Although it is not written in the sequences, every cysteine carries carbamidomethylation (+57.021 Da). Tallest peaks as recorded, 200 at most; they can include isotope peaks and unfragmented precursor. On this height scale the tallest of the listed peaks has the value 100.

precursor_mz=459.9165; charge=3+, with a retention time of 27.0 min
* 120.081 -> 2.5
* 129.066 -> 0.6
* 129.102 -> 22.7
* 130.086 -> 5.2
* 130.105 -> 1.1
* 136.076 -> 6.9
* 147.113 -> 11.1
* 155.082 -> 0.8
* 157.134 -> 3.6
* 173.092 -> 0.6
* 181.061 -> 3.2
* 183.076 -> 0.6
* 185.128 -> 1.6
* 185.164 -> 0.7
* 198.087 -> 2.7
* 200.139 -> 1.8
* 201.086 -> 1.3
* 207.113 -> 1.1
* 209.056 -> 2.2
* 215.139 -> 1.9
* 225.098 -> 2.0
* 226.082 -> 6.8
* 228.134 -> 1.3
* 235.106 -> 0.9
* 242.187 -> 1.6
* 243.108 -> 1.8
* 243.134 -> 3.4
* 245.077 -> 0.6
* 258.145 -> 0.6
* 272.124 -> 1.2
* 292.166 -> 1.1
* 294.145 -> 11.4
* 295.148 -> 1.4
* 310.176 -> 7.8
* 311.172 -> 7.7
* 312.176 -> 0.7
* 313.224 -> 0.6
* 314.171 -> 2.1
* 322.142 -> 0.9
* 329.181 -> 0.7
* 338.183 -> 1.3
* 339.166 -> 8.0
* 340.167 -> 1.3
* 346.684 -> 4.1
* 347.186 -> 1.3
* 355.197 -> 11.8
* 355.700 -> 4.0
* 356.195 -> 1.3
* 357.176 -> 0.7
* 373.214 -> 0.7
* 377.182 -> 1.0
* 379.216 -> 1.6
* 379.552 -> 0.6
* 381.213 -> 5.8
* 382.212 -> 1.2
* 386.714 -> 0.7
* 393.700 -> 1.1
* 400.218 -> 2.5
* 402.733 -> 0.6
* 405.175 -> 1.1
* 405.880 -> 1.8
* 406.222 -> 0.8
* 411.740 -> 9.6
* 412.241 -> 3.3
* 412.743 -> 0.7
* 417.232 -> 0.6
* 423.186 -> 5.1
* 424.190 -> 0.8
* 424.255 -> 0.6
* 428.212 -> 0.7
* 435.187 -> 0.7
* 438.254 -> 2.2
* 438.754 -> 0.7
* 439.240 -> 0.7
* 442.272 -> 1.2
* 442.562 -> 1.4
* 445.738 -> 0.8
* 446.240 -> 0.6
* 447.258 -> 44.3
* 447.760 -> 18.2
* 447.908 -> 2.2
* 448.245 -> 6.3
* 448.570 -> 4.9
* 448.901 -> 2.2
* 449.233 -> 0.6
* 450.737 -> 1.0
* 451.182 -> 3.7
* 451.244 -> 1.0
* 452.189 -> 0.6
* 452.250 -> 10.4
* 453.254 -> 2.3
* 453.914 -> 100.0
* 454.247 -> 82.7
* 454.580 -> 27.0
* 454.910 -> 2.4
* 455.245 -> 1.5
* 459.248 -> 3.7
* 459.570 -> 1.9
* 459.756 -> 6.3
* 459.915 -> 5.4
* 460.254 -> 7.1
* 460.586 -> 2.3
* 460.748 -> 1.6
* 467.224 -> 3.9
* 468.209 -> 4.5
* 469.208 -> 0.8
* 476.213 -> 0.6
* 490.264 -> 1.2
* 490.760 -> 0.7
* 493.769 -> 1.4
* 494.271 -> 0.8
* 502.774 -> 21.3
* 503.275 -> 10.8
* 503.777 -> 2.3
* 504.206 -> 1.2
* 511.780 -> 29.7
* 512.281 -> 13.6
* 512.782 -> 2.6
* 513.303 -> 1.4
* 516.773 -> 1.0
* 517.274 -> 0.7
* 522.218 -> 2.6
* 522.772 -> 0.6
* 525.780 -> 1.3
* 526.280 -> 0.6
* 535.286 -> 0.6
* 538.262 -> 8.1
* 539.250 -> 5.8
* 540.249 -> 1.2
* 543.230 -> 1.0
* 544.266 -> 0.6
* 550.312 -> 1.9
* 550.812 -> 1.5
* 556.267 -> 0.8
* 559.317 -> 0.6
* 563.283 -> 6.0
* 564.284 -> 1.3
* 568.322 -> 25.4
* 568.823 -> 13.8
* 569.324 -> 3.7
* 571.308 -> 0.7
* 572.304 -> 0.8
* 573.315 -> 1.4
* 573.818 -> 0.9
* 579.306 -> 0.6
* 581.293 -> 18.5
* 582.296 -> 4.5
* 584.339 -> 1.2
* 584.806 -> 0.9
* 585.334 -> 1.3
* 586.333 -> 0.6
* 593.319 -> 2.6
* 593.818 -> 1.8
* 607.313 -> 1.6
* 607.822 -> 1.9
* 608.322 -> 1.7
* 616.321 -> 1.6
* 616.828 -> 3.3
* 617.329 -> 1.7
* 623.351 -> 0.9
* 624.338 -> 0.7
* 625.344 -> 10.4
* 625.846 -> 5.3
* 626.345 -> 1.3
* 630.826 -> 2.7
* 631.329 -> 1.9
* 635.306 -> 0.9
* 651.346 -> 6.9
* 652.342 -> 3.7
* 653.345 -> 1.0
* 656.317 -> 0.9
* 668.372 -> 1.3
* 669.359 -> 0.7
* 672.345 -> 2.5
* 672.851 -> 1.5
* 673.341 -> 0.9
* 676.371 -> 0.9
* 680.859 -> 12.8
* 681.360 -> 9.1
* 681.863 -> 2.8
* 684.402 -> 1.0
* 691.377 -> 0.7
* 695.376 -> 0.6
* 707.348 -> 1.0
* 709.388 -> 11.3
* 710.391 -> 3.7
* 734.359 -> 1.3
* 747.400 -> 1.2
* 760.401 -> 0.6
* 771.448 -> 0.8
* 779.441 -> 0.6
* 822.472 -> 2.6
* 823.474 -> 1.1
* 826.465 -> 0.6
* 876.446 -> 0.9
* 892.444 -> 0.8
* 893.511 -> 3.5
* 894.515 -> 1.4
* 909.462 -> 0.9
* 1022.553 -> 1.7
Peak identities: {"147.11": "y1 +K", "310.18": "y2 +Y", "381.21": "y3 +A", "452.25": "y4 +A", "581.29": "y5 +E", "709.39": "y6 +K", "355.20": "y6^2", "822.47": "y7 +L", "411.74": "y7^2", "893.51": "y8 +A", "447.26": "y8^2", "1022.55": "y9 +E", "511.78": "y9^2", "568.32": "y10^2 +L", "379.22": "y10^3", "625.34": "y11^2 +N", "417.23": "y11^3", "243.11": "b2 +QN", "356.20": "b3 +L", "556.27": "b5 +EA", "669.36": "b6 +L", "616.32": "b11^2", "129.10": "y1-18", "130.09": "y1-17", "292.17": "y2-18", "563.28": "y5-18", "691.38": "y6-18", "346.68": "y6-17^2", "402.73": "y7-18^2", "438.25": "y8-18^2", "502.77": "y9-18^2", "559.32": "y10-18^2", "616.83": "y11-17^2", "225.10": "b2-18", "226.08": "b2-17", "338.18": "b3-18", "339.17": "b3-17", "467.22": "b4-18", "468.21": "b4-17", "538.26": "b5-18", "539.25": "b5-17", "651.35": "b6-18", "779.44": "b7-18", "909.46": "b8-17", "490.26": "b9-18^2", "525.78": "b10-18^2", "607.31": "b11-18^2", "453.91": "parent-18^3", "459.92": "parent^3", "157.13": "internal AL-28", "173.09": "internal EA-28", "183.08": "internal EA-18", "185.13": "internal AL", "200.14": "internal NL-28", "201.09": "internal EA", "207.11": "internal AY-28", "215.14": "internal LE-28", "228.13": "internal NL", "235.11": "internal AY", "242.19": "internal LK", "243.13": "internal LE", "258.15": "internal KE", "272.12": "internal EAA", "311.17": "internal KEA-18", "313.22": "internal ALK", "314.17": "internal LEA", "329.18": "internal KEA", "357.18": "internal NLE", "400.22": "internal KEAA", "428.21": "internal NLEA", "435.19": "internal EAAY", "136.08": "immonium Y", "130.11": "y1-18 isotope", "312.18": "internal KEA-18 isotope", "340.17": "b3-17 isotope", "347.19": "y6-17^2 isotope", "355.70": "y6^2 isotope", "379.55": "y10^3 isotope", "412.24": "y7^2 isotope", "412.74": "y7^2 2nd isotope", "438.75": "y8-18^2 isotope", "447.76": "y8^2 isotope", "453.25": "y4 isotope", "454.25": "parent-18^3 isotope", "454.58": "parent-18^3 2nd isotope", "460.25": "parent^3 isotope", "460.59": "parent^3 2nd isotope", "503.28": "y9-18^2 isotope", "503.78": "y9-18^2 2nd isotope", "512.28": "y9^2 isotope", "512.78": "y9^2 2nd isotope", "526.28": "b10-18^2 isotope", "540.25": "b5-17 isotope", "564.28": "y5-18 isotope", "568.82": "y10^2 isotope", "569.32": "y10^2 2nd isotope", "582.30": "y5 isotope", "617.33": "y11-17^2 isotope", "625.85": "y11^2 isotope", "626.35": "y11^2 2nd isotope", "710.39": "y6 isotope", "823.47": "y7 isotope", "894.52": "y8 isotope"}
Proposed peptide: QNLEALKEAAYK [0.99]
Mass error: -1.7 ppm; Precursor neutral mass: 1376.728 Da; Order taken from the database: none

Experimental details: Sample conditions: run type: standard. MS2 fragmentation method: HCD. Material: synthetic peptides.